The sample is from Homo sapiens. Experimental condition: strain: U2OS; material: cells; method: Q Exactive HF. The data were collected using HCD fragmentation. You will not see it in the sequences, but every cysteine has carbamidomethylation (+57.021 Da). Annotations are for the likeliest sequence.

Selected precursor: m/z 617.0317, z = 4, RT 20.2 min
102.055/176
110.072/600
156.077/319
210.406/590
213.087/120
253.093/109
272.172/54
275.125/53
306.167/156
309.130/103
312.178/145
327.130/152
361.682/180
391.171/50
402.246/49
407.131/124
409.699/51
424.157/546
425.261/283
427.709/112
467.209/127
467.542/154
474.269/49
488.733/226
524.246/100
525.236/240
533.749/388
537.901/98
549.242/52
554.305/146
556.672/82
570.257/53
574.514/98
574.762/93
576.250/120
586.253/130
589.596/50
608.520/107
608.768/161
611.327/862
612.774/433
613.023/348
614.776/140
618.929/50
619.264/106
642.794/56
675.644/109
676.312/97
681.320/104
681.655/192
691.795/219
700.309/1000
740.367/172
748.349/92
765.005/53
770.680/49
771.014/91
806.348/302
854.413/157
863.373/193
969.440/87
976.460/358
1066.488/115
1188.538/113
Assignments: 156.077 (y1 +H), 312.178 (y2 +R), 425.261 (y3 +L), 554.305 (y4 +E), 611.327 (y5 +G), 306.167 (y5 2+), 740.367 (y6 +E), 854.413 (y7 +N), 427.709 (y7 2+), 969.440 (y8 +D), 1066.488 (y9 +P), 533.749 (y9 2+), 681.320 (y18 3+), 309.130 (b3 +NGH), 424.157 (b4 +D), 586.253 (b11 2+), 391.171 (b11 3+), 642.794 (b12 2+ +L), 700.309 (b13 2+ +D), 467.209 (b13 3+), 806.348 (b15 2+ +PD), 537.901 (b15 3+), 863.373 (b16 2+ +N), 618.929 (b17 3+ +E), 770.680 (b21 3+), 361.682 (y6-H2O 2+), 525.236 (y9-NH3 2+), 407.131 (b4-NH3), 691.795 (b13-NH3 2+), 612.774 (precursor-NH3 4+), 213.087 (internal DP), 253.093 (internal HD), 327.130 (internal PDN), 102.055 (Imm-E), 110.072 (Imm-H), 467.542 (b13 3+ isotope), 613.023 (precursor-NH3 4+ isotope), 619.264 (b17 3+ isotope), 681.655 (y18 3+ isotope), 771.014 (b21 3+ isotope)
Interpretation: NGHDPGRGHQDLDPDNEGELRH, probability 99%
Modified residues: none | Molecular formula: C99H149N37O38 | Theoretical neutral mass: 2464.0864 Da | Explained intensity: 75% | Backbone bonds with an ion: 13 of 21 | Protein: Zinc transporter ZIP10 (SLC39A10, Q9ULF5) | Protein positions: 286-307 | Organism: Homo sapiens | Neutral mass: 2464.098 Da | Order not fixed by the main ion series: N1-H3, P5-D11